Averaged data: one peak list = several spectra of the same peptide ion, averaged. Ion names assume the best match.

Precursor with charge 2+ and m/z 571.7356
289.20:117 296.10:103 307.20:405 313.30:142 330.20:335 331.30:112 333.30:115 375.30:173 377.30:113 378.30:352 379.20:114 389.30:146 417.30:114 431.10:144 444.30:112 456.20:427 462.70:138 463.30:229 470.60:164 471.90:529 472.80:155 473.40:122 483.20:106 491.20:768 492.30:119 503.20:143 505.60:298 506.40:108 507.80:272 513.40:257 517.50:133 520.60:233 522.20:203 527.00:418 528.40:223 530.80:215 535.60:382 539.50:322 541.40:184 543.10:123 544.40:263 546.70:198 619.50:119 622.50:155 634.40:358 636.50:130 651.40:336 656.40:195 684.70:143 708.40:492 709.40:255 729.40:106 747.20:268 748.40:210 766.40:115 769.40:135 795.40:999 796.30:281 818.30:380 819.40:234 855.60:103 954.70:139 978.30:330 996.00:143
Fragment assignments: y2-H2O (289.20) | y2 (307.20) | b3-H2O (330.20) | y3 (378.30) | y3 13C (379.20) | b4-H2O (417.30) | y8^2+ (471.90) | y4 (491.20) | y5 (651.40) | y6 (708.40) | y6 13C (709.40) | y7 (795.40) | y7 13C (796.30)
Suggested sequence: EAM[Oxidation]SGC[Carbamidomethyl]LAC[Carbamidomethyl]K
Match confidence: 99%
Alternative assignments: -
PTMs: oxidation on M3, carbamidomethylation on C6 and carbamidomethylation on C9
Elemental formula: C43H75N13O17S3
Bond coverage: 7 of 9
From protein: D-2-hydroxyglutarate dehydrogenase (ydiJ, P77748)
Position in protein: 668-677
Protein's organism: Escherichia coli
Residues whose order the peaks leave open: E1-A2, C9-K10

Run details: The origin of the sample is Escherichia coli. Fragmented using CID. Fragments were measured at unit resolution, so match them within 0.5 m/z.